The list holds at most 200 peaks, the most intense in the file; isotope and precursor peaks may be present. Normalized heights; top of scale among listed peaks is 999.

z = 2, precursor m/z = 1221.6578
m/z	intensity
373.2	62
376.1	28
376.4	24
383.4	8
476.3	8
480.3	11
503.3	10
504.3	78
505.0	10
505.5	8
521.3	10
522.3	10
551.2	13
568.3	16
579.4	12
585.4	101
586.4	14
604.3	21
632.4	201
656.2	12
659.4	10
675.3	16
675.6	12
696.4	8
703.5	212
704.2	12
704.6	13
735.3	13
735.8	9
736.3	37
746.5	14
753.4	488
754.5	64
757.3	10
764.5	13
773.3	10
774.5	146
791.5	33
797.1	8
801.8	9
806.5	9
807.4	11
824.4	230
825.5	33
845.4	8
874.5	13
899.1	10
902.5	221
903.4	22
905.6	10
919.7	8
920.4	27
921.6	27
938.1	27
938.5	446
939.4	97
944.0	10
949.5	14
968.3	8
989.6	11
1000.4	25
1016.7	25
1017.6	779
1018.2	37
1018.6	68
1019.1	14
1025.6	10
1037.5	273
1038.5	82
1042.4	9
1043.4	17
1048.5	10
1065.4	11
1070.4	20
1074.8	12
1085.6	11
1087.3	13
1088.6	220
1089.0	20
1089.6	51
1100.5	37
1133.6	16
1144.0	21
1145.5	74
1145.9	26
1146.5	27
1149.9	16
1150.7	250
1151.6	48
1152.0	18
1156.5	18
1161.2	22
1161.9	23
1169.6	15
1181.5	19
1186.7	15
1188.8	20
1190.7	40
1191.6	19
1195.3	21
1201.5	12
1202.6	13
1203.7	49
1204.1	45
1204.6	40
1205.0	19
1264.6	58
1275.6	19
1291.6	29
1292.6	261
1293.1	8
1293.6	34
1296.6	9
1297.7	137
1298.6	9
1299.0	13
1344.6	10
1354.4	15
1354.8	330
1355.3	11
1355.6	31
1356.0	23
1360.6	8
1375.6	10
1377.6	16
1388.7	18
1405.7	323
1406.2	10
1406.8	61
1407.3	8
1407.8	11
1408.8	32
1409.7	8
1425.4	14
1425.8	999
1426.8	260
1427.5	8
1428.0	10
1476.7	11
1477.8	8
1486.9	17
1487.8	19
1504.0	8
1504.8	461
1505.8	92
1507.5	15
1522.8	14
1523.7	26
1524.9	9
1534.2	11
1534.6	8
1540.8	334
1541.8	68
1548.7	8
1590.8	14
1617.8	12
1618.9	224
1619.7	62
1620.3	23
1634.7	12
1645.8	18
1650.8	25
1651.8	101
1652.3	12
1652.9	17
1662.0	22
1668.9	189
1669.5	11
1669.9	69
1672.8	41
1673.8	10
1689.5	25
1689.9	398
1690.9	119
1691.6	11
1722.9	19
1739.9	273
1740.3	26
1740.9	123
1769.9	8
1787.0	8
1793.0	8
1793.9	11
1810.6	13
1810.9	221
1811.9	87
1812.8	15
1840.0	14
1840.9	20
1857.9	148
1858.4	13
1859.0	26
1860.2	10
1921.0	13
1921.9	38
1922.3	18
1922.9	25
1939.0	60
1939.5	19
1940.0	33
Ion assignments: 373.2 [y3] | 585.4 [y5] | 753.4 [y7] | 824.4 [y8] | 938.5 [y9] | 1037.5 [y10] | 1150.7 [y11] | 1297.7 [y12] | 1354.8 [y13] | 1425.8 [y14] | 1540.8 [y15] | 1668.9 [y16] | 1739.9 [y17] | 1810.9 [y18] | 1939.0 [y19] | 376.1 [b1] | 504.3 [b2] | 632.4 [b3] | 703.5 [b4] | 774.5 [b5] | 902.5 [b6] | 1017.6 [b7] | 1088.6 [b8] | 1145.5 [b9] | 1292.6 [b10] | 1405.7 [b11] | 1504.8 [b12] | 1618.9 [b13] | 1689.9 [b14] | 1857.9 [b16] | 736.3 [y7-NH3] | 920.4 [y9-H2O] | 1408.8 [y14-NH3] | 1523.7 [y15-NH3] | 1650.8 [y16-H2O] | 1651.8 [y16-NH3] | 1921.9 [y19-NH3] | 1000.4 [b7-NH3] | 1672.8 [b14-NH3] | 604.3 [a3] | 1662.0 [a14] | 586.4 [y5 13C] | 754.5 [y7 13C] | 825.5 [y8 13C] | 903.4 [b6 13C] | 939.4 [y9 13C] | 1038.5 [y10 13C] | 1151.6 [y11 13C] | 1298.6 [y12 13C] | 1409.7 [y14-NH3 13C] | 1426.8 [y14 13C] | 1505.8 [b12 13C] | 1524.9 [y15-NH3 13C] | 1541.8 [y15 13C] | 1619.7 [b13 13C] | 1673.8 [b14-NH3 13C] | 1690.9 [b14 13C] | 1811.9 [y18 13C]
Top candidate: [+304.2071]-AQQAAQDAGFLVNAPAPDVVR - firm
Mods: a TMTpro tag on the N-terminus
Theoretical neutral mass: 2441.2988 Da
Intensity explained: 79%
Bonds covered: 16 of 20
Protein match: Acetylornithine aminotransferase (argD, A0A291Q3S8)
Taxon: Streptomyces formicae
Stretches of unproven order: P15-A16, P17-D18, V19-R21

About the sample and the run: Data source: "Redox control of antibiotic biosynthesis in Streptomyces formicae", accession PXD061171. The analysed material came from Streptomyces formicae. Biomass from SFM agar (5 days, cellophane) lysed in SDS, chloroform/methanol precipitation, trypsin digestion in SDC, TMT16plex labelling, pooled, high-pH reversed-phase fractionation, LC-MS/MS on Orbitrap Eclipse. Experimental condition: material: whole-cell biomass; medium: SFM agar; time: 5 days growth. Digestion was done with trypsin. The measurements used Orbitrap Eclipse as the mass spectrometer and CID for fragmentation. Fragment tolerance: 0.5 m/z.